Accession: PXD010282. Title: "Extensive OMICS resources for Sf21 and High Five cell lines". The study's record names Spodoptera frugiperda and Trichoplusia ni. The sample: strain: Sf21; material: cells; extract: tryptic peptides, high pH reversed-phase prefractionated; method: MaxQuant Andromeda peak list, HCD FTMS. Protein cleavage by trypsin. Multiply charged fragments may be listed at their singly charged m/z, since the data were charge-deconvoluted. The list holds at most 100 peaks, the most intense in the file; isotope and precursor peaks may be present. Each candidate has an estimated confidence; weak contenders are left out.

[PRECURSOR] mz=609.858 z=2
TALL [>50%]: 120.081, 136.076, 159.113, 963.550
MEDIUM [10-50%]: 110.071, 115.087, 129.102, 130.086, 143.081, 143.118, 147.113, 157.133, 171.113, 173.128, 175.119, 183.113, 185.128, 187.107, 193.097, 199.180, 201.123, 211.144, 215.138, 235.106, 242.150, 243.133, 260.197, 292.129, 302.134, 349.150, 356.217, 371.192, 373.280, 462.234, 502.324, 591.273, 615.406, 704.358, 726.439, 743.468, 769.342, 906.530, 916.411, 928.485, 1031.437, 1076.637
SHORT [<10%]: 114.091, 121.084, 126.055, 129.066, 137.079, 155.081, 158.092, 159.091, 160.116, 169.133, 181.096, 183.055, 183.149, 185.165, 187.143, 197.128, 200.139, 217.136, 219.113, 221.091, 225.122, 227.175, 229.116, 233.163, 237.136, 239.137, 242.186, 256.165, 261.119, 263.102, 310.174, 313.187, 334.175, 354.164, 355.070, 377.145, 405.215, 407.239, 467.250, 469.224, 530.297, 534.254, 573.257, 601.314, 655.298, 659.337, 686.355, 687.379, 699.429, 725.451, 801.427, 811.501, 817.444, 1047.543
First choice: AALGYQLELLK (99%)
Formula: C57H95N13O16
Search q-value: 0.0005
Order not fixed by the main ion series: none
Annotation: 115.087 a2, 129.102 y1-H2O, 130.086 y1-NH3, 136.076 Imm-Y, 137.079 Imm-Y isotope, 143.081 b2, 147.113 y1, 242.150 internal ALG, 242.186 y2-H2O, 256.165 b3, 260.197 y2, 313.187 b4, 334.175 internal LGY, 349.150 internal GYQ, 356.217 internal LEL, 371.192 internal QLE, 373.280 y3, 405.215 internal YQL, 462.234 internal LGYQ, 502.324 y4, 534.254 internal YQLE, 615.406 y5, 725.451 y6-H2O, 726.439 y6-NH3, 743.468 y6, 906.530 y7, 963.550 y8, 1076.637 y9